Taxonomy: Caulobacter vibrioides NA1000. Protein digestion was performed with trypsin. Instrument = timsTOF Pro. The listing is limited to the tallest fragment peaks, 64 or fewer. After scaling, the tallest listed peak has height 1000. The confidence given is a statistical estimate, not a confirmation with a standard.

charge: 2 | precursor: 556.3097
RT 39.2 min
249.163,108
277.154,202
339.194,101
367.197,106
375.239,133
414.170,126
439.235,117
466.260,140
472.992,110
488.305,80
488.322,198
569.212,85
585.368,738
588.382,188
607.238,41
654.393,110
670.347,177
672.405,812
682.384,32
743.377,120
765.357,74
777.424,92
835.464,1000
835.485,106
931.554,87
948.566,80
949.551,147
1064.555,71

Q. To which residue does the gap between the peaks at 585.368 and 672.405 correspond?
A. The gap equals 87.037 and corresponds to serine (S), which has a residue mass of 87.032.

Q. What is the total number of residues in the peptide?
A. Peptide length = 9 residues.

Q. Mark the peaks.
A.
375.24	y3 +LSR
488.32	y4 +L
585.37	y5 +P
672.41	y6 +S
835.46	y7 +Y
948.57	y8 +L
277.15	b2 +YL
654.39	y6-H2O
466.26	y8-NH3++
249.16	a2

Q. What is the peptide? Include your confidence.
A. YLYSPLLSR
Posterior probability: 99%
Runners-up: none in contention

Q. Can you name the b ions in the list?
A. b2.

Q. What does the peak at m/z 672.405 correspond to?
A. The ion at m/z 672.405 is y6, corresponding to the last 6 residues (SPLLSR), charge 1+.